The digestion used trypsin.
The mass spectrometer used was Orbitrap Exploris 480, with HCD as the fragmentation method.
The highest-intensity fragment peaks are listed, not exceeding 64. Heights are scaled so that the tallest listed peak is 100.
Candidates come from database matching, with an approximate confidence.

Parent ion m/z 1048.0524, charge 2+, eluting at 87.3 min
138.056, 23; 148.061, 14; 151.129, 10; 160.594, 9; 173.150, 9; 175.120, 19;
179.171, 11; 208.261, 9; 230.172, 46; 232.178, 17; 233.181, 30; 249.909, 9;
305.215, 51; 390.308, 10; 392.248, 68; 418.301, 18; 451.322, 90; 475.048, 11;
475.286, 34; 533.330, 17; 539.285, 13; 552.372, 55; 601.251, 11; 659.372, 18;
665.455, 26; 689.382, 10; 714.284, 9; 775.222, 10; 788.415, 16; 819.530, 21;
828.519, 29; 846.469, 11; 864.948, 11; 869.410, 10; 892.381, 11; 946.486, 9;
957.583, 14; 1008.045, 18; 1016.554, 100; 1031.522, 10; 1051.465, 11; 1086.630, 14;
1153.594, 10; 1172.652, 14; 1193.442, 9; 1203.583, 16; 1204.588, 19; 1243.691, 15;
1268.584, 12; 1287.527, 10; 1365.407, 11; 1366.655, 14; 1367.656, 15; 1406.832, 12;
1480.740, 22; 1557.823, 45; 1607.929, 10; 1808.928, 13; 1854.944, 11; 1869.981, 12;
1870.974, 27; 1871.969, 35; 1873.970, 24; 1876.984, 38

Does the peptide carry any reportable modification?
Yes, it bears a TMTpro tag on the N-terminus, oxidation on M2 and a TMTpro tag on K13.

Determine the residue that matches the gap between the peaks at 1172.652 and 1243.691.
They sit 71.039 apart, and that matches alanine (A) (residue mass 71.037).

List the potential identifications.
[TMTpro]-SM[Oxidation]PSEASEQYLTK[TMTpro]
Assignment confidence: 0.99

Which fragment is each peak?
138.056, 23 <unassigned>; 148.061, 14 <unassigned>; 151.129, 10 <unassigned>; 160.594, 9 <unassigned>; 173.150, 9 <unassigned>; 175.120, 19 <unassigned>;
179.171, 11 <unassigned>; 208.261, 9 <unassigned>; 230.172, 46 <unassigned>; 232.178, 17 <unassigned>; 233.181, 30 <unassigned>; 249.909, 9 <unassigned>;
305.215, 51 <cleaved tag>; 390.308, 10 <unassigned>; 392.248, 68 <b1>; 418.301, 18 <unassigned>; 451.322, 90 <y1>; 475.048, 11 <unassigned>;
475.286, 34 <b2-CH4SO>; 533.330, 17 <unassigned>; 539.285, 13 <b2>; 552.372, 55 <y2>; 601.251, 11 <PSEASE internal>; 659.372, 18 <b4-CH4SO>;
665.455, 26 <y3>; 689.382, 10 <unassigned>; 714.284, 9 <unassigned>; 775.222, 10 <unassigned>; 788.415, 16 <b5-CH4SO>; 819.530, 21 <unassigned>;
828.519, 29 <y4>; 846.469, 11 <unassigned>; 864.948, 11 <unassigned>; 869.410, 10 <unassigned>; 892.381, 11 <unassigned>; 946.486, 9 <b7-CH4SO>;
957.583, 14 <unassigned>; 1008.045, 18 <unassigned>; 1016.554, 100 <unassigned>; 1031.522, 10 <unassigned>; 1051.465, 11 <unassigned>; 1086.630, 14 <unassigned>;
1153.594, 10 <unassigned>; 1172.652, 14 <y7>; 1193.442, 9 <unassigned>; 1203.583, 16 <b9-CH4SO>; 1204.588, 19 <b9-CH4SO isotope>; 1243.691, 15 <y8>;
1268.584, 12 <unassigned>; 1287.527, 10 <unassigned>; 1365.407, 11 <unassigned>; 1366.655, 14 <b10-CH4SO>; 1367.656, 15 <b10-CH4SO isotope>; 1406.832, 12 <unassigned>;
1480.740, 22 <unassigned>; 1557.823, 45 <unassigned>; 1607.929, 10 <unassigned>; 1808.928, 13 <unassigned>; 1854.944, 11 <unassigned>; 1869.981, 12 <unassigned>;
1870.974, 27 <unassigned>; 1871.969, 35 <unassigned>; 1873.970, 24 <unassigned>; 1876.984, 38 <unassigned>

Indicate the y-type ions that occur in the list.
y1, y2, y3, y4, y7 and y8.

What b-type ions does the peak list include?
b1 and b2.

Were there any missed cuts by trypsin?
No missed cleavages.

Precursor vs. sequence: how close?
Using the theoretical m/z of 1048.0473, one obtains an error of +4.9 ppm.